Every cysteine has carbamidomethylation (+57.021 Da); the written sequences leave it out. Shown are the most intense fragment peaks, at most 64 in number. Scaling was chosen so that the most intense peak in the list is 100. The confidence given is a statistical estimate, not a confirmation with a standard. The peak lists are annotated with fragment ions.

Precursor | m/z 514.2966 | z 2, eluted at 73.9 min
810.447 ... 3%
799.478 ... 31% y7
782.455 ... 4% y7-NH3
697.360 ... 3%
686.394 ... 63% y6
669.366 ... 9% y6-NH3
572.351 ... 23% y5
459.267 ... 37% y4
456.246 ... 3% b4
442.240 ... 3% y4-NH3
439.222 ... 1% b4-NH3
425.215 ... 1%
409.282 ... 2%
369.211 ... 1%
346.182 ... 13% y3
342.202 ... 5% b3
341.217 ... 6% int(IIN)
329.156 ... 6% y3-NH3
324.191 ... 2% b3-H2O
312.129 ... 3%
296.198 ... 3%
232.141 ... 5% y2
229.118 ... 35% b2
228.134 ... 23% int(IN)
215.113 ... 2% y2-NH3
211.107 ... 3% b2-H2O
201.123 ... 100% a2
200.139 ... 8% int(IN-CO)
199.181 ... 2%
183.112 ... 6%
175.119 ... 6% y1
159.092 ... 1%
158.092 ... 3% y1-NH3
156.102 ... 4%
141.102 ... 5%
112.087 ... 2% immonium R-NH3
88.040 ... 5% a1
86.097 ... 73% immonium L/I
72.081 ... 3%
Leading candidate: DIINILNGR (prob. 99%)
Mods: none; Backbone bonds with an ion: 7 of 8; From protein: Uncharacterized protein (DPMN_037781, A0A9D4ME16); Position in protein: 105-113; Order not fixed by the main ion series: D1-I2

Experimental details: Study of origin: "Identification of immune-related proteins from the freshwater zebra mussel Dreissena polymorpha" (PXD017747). Sample organism: Dreissena polymorpha. Proteins were cut into peptides with trypsin. Instrument: Q Exactive HF.